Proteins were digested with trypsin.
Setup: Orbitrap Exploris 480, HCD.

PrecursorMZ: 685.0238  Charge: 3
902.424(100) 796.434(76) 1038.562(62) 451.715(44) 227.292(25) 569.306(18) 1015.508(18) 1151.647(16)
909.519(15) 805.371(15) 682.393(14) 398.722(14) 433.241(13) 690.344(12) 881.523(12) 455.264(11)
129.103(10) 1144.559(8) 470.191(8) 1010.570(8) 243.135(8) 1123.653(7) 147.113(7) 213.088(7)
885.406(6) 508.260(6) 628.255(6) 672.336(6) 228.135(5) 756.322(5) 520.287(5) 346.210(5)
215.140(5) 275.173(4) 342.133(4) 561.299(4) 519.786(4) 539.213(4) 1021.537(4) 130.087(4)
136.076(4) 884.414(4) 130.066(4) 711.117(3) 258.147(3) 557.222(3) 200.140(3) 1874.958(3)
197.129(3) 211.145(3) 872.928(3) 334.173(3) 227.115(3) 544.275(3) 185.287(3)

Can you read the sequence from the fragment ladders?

Precursor m/z 685.0238 at 3+ works out to 2052.050 Da neutral mass.

y series, read from the C-terminus, starting from water plus a proton (19.018):
y1 147.113: +128.095 = K
y2 275.173: +128.060 = Q
y3 346.210: +71.037 = A
y4 433.241: +87.031 = S
y5 561.299: +128.058 = Q
y6 690.344: +129.045 = E
y7 805.371: +115.027 = D
y8 902.424: +97.053 = P
y9 1015.508: +113.084 = L/I
y10 1144.559: +129.051 = E
Going from the last y ion to the whole peptide (MH+): 908.50 = residues not identified by this step

Beginning at a proton (1.007), read the b ions from the N-terminus:
b 569.306: +568.299 = residues not identified by this step
b 682.393: +113.087 = L/I
b 796.434: +114.041 = N
b 909.519: +113.085 = L/I
b 1038.562: +129.043 = E
b 1151.647: +113.085 = L/I

What the steps support is <gap 568.299>LNLELPDEQSAQK; they leave the rest open. Mass does not tell L from I, so L stands for either.

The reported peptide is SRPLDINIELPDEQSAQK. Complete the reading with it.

568.299 = SRPLD (calculated 568.297)
The whole peptide comes to 2052.049 Da, against 2052.050 measured.

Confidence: 99%
Marked peaks:
| m/z | ion |
|---|---|
| 129.10 | y1-H2O |
| 130.09 | y1-NH3 |
| 147.11 | y1 |
| 200.14 | int. IN-CO |
| 211.15 | int. PL |
| 213.09 | int. PD |
| 215.14 | int. IE-CO |
| 227.12 | b2-NH3 |
| 228.14 | int. IN |
| 243.14 | int. IE |
| 258.15 | y2-NH3 |
| 275.17 | y2 |
| 342.13 | int. PDE |
| 346.21 | y3 |
| 398.72 | b7^2 |
| 433.24 | y4 |
| 451.72 | y8^2 |
| 455.26 | b8^2 |
| 470.19 | int. PDEQ |
| 508.26 | y9^2 |
| 519.79 | b9^2 |
| 520.29 | b9^2 13C |
| 544.28 | y5-NH3 |
| 557.22 | int. PDEQS |
| 561.30 | y5 |
| 569.31 | b5 |
| 672.34 | y6-H2O |
| 682.39 | b6 |
| 690.34 | y6 |
| 796.43 | b7 |
| 805.37 | y7 |
| 881.52 | a8 |
| 884.41 | y8-H2O |
| 885.41 | y8-NH3 |
| 902.42 | y8 |
| 909.52 | b8 |
| 1010.57 | a9 |
| 1015.51 | y9 |
| 1021.54 | b9-NH3 |
| 1038.56 | b9 |
| 1123.65 | a10 |
| 1144.56 | y10 |
| 1151.65 | b10 |